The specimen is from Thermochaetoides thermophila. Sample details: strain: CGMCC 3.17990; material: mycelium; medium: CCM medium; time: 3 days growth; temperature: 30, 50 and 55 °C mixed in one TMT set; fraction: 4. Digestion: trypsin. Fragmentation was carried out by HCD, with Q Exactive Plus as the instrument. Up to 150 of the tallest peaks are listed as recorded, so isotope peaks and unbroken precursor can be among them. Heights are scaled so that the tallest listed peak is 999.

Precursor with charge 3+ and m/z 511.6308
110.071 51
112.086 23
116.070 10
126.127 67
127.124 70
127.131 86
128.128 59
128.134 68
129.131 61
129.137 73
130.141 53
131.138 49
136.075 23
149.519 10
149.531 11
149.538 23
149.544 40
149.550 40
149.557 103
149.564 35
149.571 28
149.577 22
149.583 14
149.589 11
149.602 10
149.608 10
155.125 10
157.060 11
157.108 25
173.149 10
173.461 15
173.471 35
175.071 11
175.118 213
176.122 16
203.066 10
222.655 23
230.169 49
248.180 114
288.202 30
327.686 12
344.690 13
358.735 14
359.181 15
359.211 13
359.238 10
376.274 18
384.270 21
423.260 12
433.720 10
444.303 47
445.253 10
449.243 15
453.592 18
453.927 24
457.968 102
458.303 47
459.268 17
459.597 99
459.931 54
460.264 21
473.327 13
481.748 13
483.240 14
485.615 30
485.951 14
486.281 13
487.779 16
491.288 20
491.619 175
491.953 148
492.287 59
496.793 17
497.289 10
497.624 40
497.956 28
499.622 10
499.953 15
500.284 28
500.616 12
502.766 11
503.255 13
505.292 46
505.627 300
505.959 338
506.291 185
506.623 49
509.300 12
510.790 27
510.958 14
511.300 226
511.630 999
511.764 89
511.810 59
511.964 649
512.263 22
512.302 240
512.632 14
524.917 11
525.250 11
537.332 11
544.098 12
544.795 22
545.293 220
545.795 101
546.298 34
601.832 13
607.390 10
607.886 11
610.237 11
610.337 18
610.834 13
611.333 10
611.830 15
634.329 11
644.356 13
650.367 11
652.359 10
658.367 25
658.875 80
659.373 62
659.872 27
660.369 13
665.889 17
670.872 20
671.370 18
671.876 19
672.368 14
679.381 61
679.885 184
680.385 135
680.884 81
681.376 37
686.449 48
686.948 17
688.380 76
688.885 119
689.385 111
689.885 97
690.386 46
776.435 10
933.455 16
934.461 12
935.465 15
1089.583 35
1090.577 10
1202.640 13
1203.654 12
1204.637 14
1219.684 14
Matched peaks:
112.09,Imm-R-NH3
126.13,tag reporter
127.12,tag reporter
127.13,tag reporter
128.13,tag reporter
128.13,tag reporter
129.13,tag reporter
129.14,tag reporter
130.14,tag reporter
131.14,tag reporter
157.11,y1-H2O+
175.12,y1+
176.12,y1+ isotope
222.66,y3++
230.17,cleaved tag
344.69,y5++
358.74,b2++
359.21,b1+
359.24,b2++ isotope
423.26,b3++
444.30,y3+
487.78,b4++
505.63,precursor-H2O+++
505.96,precursor-NH3+++
506.29,precursor-NH3+++ isotope
506.62,precursor-NH3+++ 2nd isotope
511.63,precursor+++
511.96,precursor+++ isotope
512.30,precursor+++ 2nd isotope
512.63,precursor+++ 3rd isotope
545.29,b5++
545.80,b5++ isotope
546.30,b5++ 2nd isotope
601.83,b6++
670.87,b7-H2O++
671.37,b7-H2O++ isotope
671.88,b7-H2O++ 2nd isotope
679.89,b7++
680.39,b7++ isotope
680.88,b7++ 2nd isotope
688.38,y5+
1089.58,b5+
1090.58,b5+ isotope
Assignment: [+229.1629]-EK[+229.1629]EEDLRR - confident
Mods: a TMT 6/10/11-plex tag on the N-terminus and a TMT 6/10/11-plex tag on K2 | Chemical formula: C59[13C]8H115N17[15N]2O21 | Theoretical neutral mass: 1531.8724 Da | Precursor mass error: -1.2 ppm | Cleavages seen: 7 of 7 | Source protein: mRNA-capping enzyme subunit alpha (CTHT_0023020, G0S4P1) | Residues: 578-585 | Taxon: Chaetomium thermophilum